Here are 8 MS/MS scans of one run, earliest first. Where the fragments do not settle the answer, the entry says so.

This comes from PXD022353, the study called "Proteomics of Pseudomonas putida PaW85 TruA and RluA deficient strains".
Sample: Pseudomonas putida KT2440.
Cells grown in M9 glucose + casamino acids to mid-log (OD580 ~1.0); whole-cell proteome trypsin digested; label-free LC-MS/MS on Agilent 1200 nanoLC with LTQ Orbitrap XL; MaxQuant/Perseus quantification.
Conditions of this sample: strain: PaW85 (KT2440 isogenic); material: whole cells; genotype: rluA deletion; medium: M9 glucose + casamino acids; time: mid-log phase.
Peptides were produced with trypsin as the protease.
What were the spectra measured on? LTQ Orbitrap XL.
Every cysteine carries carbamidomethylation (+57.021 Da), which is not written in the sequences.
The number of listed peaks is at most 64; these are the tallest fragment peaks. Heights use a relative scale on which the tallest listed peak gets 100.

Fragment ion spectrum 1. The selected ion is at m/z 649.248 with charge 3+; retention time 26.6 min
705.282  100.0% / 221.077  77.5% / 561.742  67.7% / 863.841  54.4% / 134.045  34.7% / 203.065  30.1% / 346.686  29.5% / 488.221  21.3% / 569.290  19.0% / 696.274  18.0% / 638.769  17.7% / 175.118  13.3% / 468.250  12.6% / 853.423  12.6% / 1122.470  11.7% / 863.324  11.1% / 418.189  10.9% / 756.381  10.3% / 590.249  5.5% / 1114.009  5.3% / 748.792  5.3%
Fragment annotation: 134.045 (y1) | 221.077 (y2) | 418.189 (b7 2+) | 1122.470 (b10) | 561.742 (b10 2+) | 590.249 (b11 2+) | 705.282 (b13 2+) | 748.792 (b14 2+) | 863.324 (b16 2+) | 203.065 (y2-H2O) | 488.221 (b9-H2O 2+) | 638.769 (b12-H2O 2+) | 696.274 (b13-H2O 2+)
ID: ERPEHADSAEGDDSNDSD (confidence 90%)
Mods: none
Calculated mass: 1944.7205 Da
Order taken from the database: E1-D7, S8-E10, N15-D16

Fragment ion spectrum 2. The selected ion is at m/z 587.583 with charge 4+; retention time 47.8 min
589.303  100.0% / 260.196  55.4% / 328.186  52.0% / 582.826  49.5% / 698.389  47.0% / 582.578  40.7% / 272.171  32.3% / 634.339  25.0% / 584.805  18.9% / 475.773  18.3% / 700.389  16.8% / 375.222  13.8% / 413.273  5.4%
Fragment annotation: 475.773 (y9 2+) | 584.805 (b10 2+) | 634.339 (b11 2+) | 698.389 (b12 2+) | 582.578 (precursor-H2O 4+) | 582.826 (precursor-NH3 4+)
ID: RDDVERGQVLVKPGSVKPHTK with an M+2 precursor (confidence 60%); something unlisted (confidence 40%)

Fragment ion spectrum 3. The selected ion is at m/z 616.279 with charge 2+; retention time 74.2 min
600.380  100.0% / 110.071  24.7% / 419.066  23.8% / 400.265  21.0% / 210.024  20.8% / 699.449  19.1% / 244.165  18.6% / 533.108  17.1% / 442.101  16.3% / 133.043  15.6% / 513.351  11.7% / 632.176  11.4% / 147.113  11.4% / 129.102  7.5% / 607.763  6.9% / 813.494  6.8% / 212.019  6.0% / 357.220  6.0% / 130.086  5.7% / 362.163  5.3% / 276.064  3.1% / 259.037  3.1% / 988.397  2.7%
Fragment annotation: -
ID: no peptide assigned

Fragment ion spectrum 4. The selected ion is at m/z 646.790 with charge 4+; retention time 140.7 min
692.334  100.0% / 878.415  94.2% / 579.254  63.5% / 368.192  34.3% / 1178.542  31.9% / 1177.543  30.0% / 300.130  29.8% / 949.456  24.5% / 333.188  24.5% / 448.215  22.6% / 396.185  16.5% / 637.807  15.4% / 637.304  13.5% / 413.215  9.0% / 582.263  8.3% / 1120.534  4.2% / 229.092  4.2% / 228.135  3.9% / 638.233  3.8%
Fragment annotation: -
ID: not identified

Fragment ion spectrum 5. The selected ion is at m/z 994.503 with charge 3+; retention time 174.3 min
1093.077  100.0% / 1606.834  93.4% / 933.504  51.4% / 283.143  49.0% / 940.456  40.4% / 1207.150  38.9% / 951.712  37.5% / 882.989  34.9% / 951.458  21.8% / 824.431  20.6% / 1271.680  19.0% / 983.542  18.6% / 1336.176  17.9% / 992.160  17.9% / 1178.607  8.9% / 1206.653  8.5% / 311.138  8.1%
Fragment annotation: 882.989 (y16 2+) | 933.504 (y17 2+) | 1093.077 (y20 2+) | 1206.653 (y23 2+) | 311.138 (b2) | 283.143 (a2) | 1207.150 (y23 2+ 13C)
ID: YFEEGGIGYVTPDNPKIQQEVLVTAGR with an M+1 precursor (confidence 45%); something unlisted (confidence 55%)

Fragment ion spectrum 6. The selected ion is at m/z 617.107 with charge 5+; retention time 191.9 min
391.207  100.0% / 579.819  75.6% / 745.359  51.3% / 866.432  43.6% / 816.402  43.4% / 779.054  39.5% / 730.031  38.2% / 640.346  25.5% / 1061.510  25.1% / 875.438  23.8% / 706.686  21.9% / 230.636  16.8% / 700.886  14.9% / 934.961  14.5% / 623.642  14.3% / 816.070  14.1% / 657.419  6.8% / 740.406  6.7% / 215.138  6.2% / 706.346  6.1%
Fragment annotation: 579.819 (y10 2+) | 700.886 (y12 2+) | 866.432 (y15 2+) | 934.961 (y16 2+) | 623.642 (y16 3+) | 706.346 (y18 3+) | 730.031 (y19 3+) | 779.054 (y20 3+) | 391.207 (b3) | 745.359 (b6) | 740.406 (y7-H2O) | 706.686 (y18 3+ 13C)
ID: RFSPEQFAFTHTDDLEPFRGVLGQER with an M+2 precursor (confidence 90%)
Mods: none
Calculated mass: 3078.4948 Da
Order taken from the database: R1-S3, P4-Q6, F9-T10, T12-D14, L15-E16, P17-R26

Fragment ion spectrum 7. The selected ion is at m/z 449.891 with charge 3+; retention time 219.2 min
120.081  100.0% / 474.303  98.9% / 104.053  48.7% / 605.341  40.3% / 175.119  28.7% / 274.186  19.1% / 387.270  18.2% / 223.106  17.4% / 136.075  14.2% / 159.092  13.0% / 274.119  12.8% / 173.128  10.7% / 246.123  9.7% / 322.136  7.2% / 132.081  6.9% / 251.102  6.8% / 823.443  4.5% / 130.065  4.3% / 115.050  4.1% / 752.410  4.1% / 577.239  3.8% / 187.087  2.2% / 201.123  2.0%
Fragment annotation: 175.119 (y1) | 274.186 (y2) | 387.270 (y3) | 474.303 (y4) | 605.341 (y5) | 752.410 (y6) | 823.443 (y7) | 274.119 (b2) | 577.239 (b5-H2O) | 246.123 (a2) | 173.128 (int(SL-CO)) | 201.123 (int(SL)) | 223.106 (int(SY-CO)) | 251.102 (int(SY)) | 322.136 (int(SYA)) | 104.053 (imm M) | 120.081 (imm F) | 136.075 (imm Y) | 159.092 (imm W)
ID: SWSYAFMSLVR with an M+1 precursor (confidence 99%)
Mods: none
Calculated mass: 1345.6489 Da
Order taken from the database: S1-W2, S3-Y4

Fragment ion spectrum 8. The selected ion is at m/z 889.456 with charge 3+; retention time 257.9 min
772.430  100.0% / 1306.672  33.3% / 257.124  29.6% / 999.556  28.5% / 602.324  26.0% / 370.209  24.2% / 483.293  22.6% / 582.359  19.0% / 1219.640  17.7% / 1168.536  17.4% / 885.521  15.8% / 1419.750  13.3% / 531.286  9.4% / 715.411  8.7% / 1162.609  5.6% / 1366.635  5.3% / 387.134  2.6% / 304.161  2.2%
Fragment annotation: 304.161 (y2) | 531.286 (y4) | 602.324 (y5) | 715.411 (y6) | 772.430 (y7) | 885.521 (y8) | 999.556 (y9) | 1162.609 (y10) | 1219.640 (y11) | 1306.672 (y12) | 1419.750 (y13) | 257.124 (b3) | 370.209 (b4) | 483.293 (b5) | 582.359 (b6) | 387.134 (int(CPE))
ID: GAQLLVCPEMFLSGYNIGLAQVER with an M+1 precursor (confidence 99%)
Mods: only the fixed ones
Calculated mass: 2664.3404 Da
Order taken from the database: G1-Q3, C7-F11, Q21-V22, E23-R24